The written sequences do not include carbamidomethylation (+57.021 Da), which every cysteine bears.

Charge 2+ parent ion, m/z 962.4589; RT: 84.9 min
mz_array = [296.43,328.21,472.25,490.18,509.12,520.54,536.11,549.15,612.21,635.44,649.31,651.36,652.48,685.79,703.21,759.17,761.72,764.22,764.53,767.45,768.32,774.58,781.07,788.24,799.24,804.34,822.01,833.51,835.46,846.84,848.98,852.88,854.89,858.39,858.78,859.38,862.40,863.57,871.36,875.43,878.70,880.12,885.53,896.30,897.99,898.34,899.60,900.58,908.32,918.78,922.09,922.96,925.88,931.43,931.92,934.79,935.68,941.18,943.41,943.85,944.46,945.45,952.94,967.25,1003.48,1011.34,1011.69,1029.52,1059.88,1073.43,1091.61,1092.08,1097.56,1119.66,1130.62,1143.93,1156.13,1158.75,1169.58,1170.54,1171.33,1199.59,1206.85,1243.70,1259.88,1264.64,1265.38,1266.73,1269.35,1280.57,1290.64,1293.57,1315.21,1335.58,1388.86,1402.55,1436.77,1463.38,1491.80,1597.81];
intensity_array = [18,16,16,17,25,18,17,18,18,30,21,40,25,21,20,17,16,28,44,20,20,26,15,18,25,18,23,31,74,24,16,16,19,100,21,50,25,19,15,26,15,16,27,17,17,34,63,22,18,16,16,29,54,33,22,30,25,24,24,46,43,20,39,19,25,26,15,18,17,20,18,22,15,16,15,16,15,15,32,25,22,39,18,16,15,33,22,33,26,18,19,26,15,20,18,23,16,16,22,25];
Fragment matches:
835.46 y(7)
764.53 y(6)
944.46 b(9)-NH3
651.36 y(5)
833.51 b(8)
1293.57 y(12)
943.41 b(9)-H2O
945.45 b(9)-NH3 iso1
1388.86 b(14)
1091.61 y(10)
Candidate peptides:
* LSLSTESDQGAALDELM[Oxidation]K: fairly high
Modifications: oxidation on M17
Formula: C79H134N20O33S
Monoisotopic mass: 1922.9143 Da
Precursor mass error: -5.7 ppm
Backbone bonds with an ion: 6 of 17
Organism: Prymnesium parvum
Observed mass: 1922.903 Da

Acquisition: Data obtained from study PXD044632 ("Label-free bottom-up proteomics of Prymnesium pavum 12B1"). The biological material was derived from Prymnesium parvum. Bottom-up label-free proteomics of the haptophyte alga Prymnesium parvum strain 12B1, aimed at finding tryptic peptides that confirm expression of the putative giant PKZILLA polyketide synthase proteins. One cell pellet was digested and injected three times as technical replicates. Conditions of this sample: strain: 12B1; material: lyophilized cell pellet; extract: tryptic peptides (urea/SDS lysate). The enzyme used for digestion was trypsin. Peptides were fragmented with CID and the spectra were recorded on Orbitrap Fusion. Fragment m/z values are accurate only to about 0.5.